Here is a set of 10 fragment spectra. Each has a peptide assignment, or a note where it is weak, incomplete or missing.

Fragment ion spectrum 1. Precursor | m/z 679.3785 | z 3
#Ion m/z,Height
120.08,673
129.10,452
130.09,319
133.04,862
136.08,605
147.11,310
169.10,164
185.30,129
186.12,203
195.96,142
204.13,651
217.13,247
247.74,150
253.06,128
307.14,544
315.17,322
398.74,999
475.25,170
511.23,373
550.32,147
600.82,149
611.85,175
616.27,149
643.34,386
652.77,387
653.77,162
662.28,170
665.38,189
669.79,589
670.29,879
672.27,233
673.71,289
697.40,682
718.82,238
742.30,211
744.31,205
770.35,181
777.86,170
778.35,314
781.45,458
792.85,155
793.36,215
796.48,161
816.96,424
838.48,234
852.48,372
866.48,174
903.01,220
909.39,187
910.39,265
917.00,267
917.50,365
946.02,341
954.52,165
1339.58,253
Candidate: none found

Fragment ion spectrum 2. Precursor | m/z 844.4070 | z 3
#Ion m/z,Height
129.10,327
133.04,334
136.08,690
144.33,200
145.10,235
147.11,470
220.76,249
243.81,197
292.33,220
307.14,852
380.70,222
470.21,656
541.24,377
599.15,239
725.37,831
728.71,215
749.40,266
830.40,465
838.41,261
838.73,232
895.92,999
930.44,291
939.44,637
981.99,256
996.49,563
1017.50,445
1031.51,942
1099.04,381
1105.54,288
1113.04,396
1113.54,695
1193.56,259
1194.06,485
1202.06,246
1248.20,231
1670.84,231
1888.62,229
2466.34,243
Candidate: no reliable match

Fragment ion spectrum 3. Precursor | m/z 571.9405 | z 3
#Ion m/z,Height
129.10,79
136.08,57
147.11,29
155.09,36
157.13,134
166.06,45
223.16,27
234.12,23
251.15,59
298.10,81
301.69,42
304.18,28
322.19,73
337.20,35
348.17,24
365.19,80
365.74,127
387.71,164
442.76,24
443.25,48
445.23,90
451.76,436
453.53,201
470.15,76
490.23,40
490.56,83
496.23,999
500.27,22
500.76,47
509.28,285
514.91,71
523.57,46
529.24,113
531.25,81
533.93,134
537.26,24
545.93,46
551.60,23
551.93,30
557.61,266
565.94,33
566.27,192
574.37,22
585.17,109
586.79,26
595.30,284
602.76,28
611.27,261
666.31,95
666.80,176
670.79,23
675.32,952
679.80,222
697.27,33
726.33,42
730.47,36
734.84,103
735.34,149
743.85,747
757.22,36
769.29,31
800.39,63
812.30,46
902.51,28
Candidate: (carb)-AIHC(cam)GDDGDRGRITK
ID confidence: 80%
Assigned peaks: 129.10 y(1)-H2O, 147.11 y(1), 223.16 IH-CO internal, 251.15 IH internal, 298.10 HC(cam) internal, 337.20 a(3), 365.19 b(3), 365.74 y(6)++, 442.76 y(8)-H2O++, 443.25 y(8)-NH3++, 451.76 y(8)++, 470.15 HC(cam)GD internal, 496.23 y(13)+++, 500.27 y(9)-H2O++, 500.76 y(9)-NH3++, 509.28 y(9)++, 533.93 y(14)+++, 565.94 precursor-H2O+++, 566.27 precursor-NH3+++, 574.37 y(5), 586.79 y(11)-NH3++, 595.30 y(11)++, 666.31 y(12)-H2O++, 666.80 y(12)-NH3++, 675.32 y(12)++, 697.27 b(6), 730.47 y(6), 734.84 y(13)-H2O++, 735.34 y(13)-NH3++, 743.85 y(13)++, 800.39 y(14)++, 812.30 b(7), 902.51 y(8)

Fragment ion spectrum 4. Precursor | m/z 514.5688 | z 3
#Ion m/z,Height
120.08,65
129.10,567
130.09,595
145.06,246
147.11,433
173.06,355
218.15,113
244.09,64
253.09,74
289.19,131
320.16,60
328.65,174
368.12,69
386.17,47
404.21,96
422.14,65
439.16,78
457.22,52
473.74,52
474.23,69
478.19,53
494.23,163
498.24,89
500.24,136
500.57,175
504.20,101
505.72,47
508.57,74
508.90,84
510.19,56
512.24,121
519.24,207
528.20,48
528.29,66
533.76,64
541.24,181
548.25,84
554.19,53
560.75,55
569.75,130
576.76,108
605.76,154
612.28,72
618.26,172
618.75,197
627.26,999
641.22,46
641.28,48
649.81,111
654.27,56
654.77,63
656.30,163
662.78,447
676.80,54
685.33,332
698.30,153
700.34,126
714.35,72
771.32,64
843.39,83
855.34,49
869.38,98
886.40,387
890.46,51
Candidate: (carb)-EAARAASADHDDAAK
ID confidence: 90%
Precursor error: -1.3 ppm; Bond coverage: 10 of 14; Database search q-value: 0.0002
Assigned peaks: 129.10 y(1)-H2O, 130.09 y(1)-NH3, 145.06 a(1), 147.11 y(1), 173.06 b(1), 218.15 y(2), 244.09 b(2), 253.09 DH internal, 289.19 y(3), 328.65 y(6)++, 368.12 DHD internal, 386.17 y(7)++, 404.21 y(4), 439.16 ADHD internal, 457.22 y(14)+++, 508.57 precursor-H2O+++, 508.90 precursor-NH3+++, 512.24 b(10)++, 519.24 y(5), 560.75 b(11)-H2O++, 569.75 b(11)++, 618.26 b(12)-H2O++, 618.75 b(12)-NH3++, 627.26 b(12)++, 649.81 y(13)++, 654.27 b(13)-NH3++, 654.77 b(13)-NH3++ isotope, 656.30 y(6), 662.78 b(13)++, 685.33 y(14)++, 698.30 b(14)++, 700.34 b(7), 771.32 y(7), 869.38 b(9)-NH3, 886.40 b(9)

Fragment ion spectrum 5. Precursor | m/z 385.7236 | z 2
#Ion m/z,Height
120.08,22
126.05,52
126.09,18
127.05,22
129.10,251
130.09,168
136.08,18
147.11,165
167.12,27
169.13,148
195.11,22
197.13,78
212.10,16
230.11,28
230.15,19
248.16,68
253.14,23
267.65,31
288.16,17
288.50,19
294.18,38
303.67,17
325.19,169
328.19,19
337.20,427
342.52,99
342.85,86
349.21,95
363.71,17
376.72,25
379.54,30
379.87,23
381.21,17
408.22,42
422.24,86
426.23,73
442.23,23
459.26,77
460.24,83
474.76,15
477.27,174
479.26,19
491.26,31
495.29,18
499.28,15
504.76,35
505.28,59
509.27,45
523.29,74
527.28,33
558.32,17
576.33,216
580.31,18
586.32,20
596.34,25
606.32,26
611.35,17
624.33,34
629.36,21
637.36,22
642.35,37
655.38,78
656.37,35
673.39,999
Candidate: PPVQTTK
ID confidence: 99%
Precursor error: -1.0 ppm; Bond coverage: 6 of 6; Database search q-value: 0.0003
Assigned peaks: 129.10 y(1)-H2O, 130.09 y(1)-NH3, 147.11 y(1), 167.12 a(2), 169.13 PV-CO internal, 195.11 b(2), 197.13 PV internal, 212.10 QT-H2O internal, 230.11 QT internal, 230.15 y(2)-H2O, 248.16 y(2), 294.18 b(3), 325.19 PVQ internal, 328.19 y(6)-H2O++, 337.20 y(6)++, 349.21 y(3), 376.72 precursor-H2O++, 422.24 b(4), 426.23 PVQT internal, 459.26 y(4)-H2O, 460.24 y(4)-NH3, 477.27 y(4), 495.29 a(5), 505.28 b(5)-H2O, 523.29 b(5), 527.28 PVQTT internal, 558.32 y(5)-H2O, 576.33 y(5), 596.34 a(6), 606.32 b(6)-H2O, 624.33 b(6), 655.38 y(6)-H2O, 673.39 y(6)

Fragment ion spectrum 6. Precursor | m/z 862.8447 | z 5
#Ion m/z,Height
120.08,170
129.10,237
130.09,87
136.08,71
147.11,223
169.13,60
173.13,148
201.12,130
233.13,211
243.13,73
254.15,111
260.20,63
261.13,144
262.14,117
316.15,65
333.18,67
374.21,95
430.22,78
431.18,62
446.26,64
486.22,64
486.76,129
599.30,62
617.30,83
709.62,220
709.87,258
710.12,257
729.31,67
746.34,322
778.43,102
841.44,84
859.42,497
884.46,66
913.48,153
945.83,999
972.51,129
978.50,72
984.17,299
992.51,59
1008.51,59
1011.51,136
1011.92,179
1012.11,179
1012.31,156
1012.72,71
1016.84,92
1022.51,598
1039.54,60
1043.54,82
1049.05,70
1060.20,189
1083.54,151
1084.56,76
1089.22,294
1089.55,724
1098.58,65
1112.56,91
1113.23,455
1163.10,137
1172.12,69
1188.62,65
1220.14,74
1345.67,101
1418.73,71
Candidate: M(ox)IINEELLASLDDPSEC(cam)AILHRSEPTRMQALALQLADK selected as M+2
ID confidence: 98%
Bond coverage: 19 of 37; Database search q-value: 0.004
Assigned peaks: 129.10 y(1)-H2O, 130.09 y(1)-NH3, 147.11 y(1), 173.13 SL-CO internal, 201.12 SL internal, 233.13 a(2), 243.13 EL internal, 261.13 b(2), 262.14 y(2), 316.15 y(3)-NH3, 333.18 y(3), 374.21 b(3), 431.18 SLDD internal, 446.26 y(4), 486.22 INEE internal, 617.30 b(5), 729.31 b(6)-NH3, 746.34 b(6), 778.43 y(14)++, 841.44 y(22)+++, 859.42 b(7), 884.46 y(23)+++, 913.48 y(24)+++, 945.83 y(25)+++, 972.51 b(8), 984.17 y(26)+++, 1022.51 y(27)+++, 1043.54 b(9), 1060.20 y(28)+++, 1089.22 y(29)+++, 1089.55 y(29)+++ isotope, 1112.56 b(10)-H2O

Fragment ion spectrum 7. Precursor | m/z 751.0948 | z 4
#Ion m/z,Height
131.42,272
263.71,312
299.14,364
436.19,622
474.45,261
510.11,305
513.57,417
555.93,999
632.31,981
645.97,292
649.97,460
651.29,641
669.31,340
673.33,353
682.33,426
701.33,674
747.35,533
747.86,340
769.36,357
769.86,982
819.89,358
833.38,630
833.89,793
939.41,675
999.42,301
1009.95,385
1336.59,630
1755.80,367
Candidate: (carb)-RAAYQRHMDEVHQPNSVFC(cam)PVC(cam)EK
ID confidence: 25%
Assigned peaks: 299.14 PNS internal, 436.19 y(3), 555.93 b(13)+++, 632.31 y(5), 651.29 b(10)++, 701.33 y(23)++++, 769.36 b(12)++, 833.38 b(13)++, 833.89 b(13)++ isotope, 939.41 y(7), 1336.59 y(11)

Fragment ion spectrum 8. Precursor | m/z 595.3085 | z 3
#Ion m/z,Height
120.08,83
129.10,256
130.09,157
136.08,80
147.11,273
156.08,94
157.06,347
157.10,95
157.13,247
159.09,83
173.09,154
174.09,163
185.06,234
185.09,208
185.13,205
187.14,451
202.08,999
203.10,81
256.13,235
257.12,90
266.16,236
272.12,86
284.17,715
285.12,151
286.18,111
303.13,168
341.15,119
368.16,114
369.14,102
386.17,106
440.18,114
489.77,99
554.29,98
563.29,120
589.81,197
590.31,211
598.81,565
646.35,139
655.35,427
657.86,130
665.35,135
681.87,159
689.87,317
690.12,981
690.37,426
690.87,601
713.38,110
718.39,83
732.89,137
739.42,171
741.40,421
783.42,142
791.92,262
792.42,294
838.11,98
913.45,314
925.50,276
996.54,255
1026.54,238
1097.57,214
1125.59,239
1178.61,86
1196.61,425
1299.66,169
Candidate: SNTTAIAEAWARLDHK
ID confidence: 99%
Precursor error: +1.3 ppm; Bond coverage: 11 of 15; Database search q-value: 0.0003
Assigned peaks: 129.10 y(1)-H2O, 130.09 y(1)-NH3, 147.11 y(1), 157.13 AI-CO internal, 159.09 W immonium, 173.09 TA internal, 174.09 a(2), 185.06 b(2)-NH3, 185.09 TT-H2O internal, 185.13 AI internal, 202.08 b(2), 203.10 TT internal, 266.16 y(2)-H2O, 272.12 AEA internal, 284.17 y(2), 285.12 b(3)-H2O, 286.18 TAI internal, 303.13 b(3), 386.17 b(4)-H2O, 489.77 y(8)-H2O++, 554.29 y(9)-H2O++, 563.29 y(9)++, 589.81 y(10)-H2O++, 590.31 y(10)-H2O++ isotope, 598.81 y(10)++, 646.35 y(11)-H2O++, 655.35 y(11)++, 681.87 y(12)-H2O++, 690.87 y(12)++, 739.42 y(6), 741.40 y(13)++, 791.92 y(14)++, 792.42 y(14)++ isotope, 925.50 y(7), 996.54 y(8), 1125.59 y(9), 1178.61 y(10)-H2O, 1196.61 y(10)

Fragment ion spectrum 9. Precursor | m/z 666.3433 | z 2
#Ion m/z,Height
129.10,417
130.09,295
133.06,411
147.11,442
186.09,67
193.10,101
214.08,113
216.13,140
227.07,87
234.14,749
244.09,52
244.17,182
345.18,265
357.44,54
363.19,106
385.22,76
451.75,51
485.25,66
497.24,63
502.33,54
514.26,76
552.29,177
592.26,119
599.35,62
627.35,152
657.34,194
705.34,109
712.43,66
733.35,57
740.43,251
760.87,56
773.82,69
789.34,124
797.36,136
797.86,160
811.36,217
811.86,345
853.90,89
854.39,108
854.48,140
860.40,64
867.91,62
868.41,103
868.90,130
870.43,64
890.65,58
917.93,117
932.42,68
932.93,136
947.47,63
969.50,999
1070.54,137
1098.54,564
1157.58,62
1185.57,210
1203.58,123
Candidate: IDREIINDESK
ID confidence: 99%
Precursor error: -0.6 ppm; Bond coverage: 9 of 10; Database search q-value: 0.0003
Assigned peaks: 129.10 y(1)-H2O, 130.09 y(1)-NH3, 147.11 y(1), 216.13 y(2)-H2O, 234.14 y(2), 345.18 y(3)-H2O, 363.19 y(3), 385.22 b(3), 485.25 b(8)++, 497.24 b(4)-NH3, 514.26 b(4), 552.29 y(9)++, 592.26 y(5), 599.35 a(5), 627.35 b(5), 657.34 precursor-H2O++, 705.34 y(6), 712.43 a(6), 740.43 b(6), 854.48 b(7), 947.47 y(8), 969.50 b(8), 1070.54 a(9), 1098.54 b(9), 1157.58 a(10), 1185.57 b(10)

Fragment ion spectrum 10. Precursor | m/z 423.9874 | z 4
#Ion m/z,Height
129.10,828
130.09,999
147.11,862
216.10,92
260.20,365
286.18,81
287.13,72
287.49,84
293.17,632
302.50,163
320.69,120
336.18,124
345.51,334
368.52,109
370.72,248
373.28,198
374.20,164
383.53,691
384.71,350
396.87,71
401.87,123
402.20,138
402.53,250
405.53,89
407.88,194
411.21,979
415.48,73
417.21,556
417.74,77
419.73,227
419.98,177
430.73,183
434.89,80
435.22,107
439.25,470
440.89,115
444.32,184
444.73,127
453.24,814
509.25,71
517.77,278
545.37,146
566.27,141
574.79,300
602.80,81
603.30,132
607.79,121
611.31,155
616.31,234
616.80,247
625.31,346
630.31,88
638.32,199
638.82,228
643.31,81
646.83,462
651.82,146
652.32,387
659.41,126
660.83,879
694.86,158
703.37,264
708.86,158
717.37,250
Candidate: (carb)-RGLRNQHENTALLK
ID confidence: 80%
Assigned peaks: 129.10 y(1)-H2O, 130.09 y(1)-NH3, 147.11 y(1), 216.10 NT internal, 260.20 y(2), 286.18 TAL internal, 287.13 NTA internal, 302.50 b(7)+++, 320.69 b(5)++, 345.51 b(8)+++, 373.28 y(3), 383.53 b(9)+++, 384.71 b(6)++, 417.21 b(10)+++, 419.73 precursor-NH3++++, 419.98 precursor-NH3++++ isotope, 440.89 b(11)+++, 444.32 y(4), 444.73 b(7)-NH3++, 453.24 b(7)++, 509.25 b(8)-NH3++, 517.77 b(8)++, 545.37 y(5), 566.27 b(9)-NH3++, 574.79 b(9)++, 616.31 b(10)-H2O++, 616.80 b(10)-NH3++, 625.31 b(10)++, 651.82 b(11)-H2O++, 652.32 b(11)-NH3++, 659.41 y(6), 660.83 b(11)++, 708.86 b(12)-NH3++, 717.37 b(12)++

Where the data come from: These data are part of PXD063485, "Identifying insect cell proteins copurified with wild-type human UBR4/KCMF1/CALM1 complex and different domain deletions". organism=Trichoplusia ni. The sample: strain: High Five cells; material: purified recombinant human UBR4/KCMF1/CALM1 complex with copurified insect proteins; extract: HisTrap affinity and size-exclusion purification. Proteolysis was carried out with trypsin. Spectra were acquired by HCD fragmentation; the instrument was Orbitrap Exploris 480.